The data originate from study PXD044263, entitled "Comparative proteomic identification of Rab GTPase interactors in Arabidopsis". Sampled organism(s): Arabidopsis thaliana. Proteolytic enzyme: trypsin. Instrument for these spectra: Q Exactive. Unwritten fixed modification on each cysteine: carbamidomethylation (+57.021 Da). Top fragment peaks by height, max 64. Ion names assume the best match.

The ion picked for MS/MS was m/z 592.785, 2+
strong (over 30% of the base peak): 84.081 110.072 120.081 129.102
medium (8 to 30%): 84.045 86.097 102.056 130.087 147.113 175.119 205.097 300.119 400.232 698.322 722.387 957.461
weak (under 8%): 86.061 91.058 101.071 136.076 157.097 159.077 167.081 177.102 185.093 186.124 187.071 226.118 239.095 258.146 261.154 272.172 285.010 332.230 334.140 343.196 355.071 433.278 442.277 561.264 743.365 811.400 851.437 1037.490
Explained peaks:
m/z 129.102: y1-H2O
m/z 120.081: F immonium
m/z 84.081: K-NH3 immonium
m/z 147.113: y1
m/z 102.056: E immonium
m/z 205.097: b2
m/z 130.087: y1-NH3
m/z 84.045: E-H2O immonium
m/z 722.387: y7
m/z 851.437: y8
m/z 1037.490: y10
m/z 177.102: a2
m/z 433.278: y4
m/z 332.230: y3
m/z 334.140: b3
Interpretation: FGEEGTMTGKK
Confidence: 0.99
Chemical formula: C50H81N13O18S; Calculated mass: 1183.5543 Da; Bond coverage: 7 of 10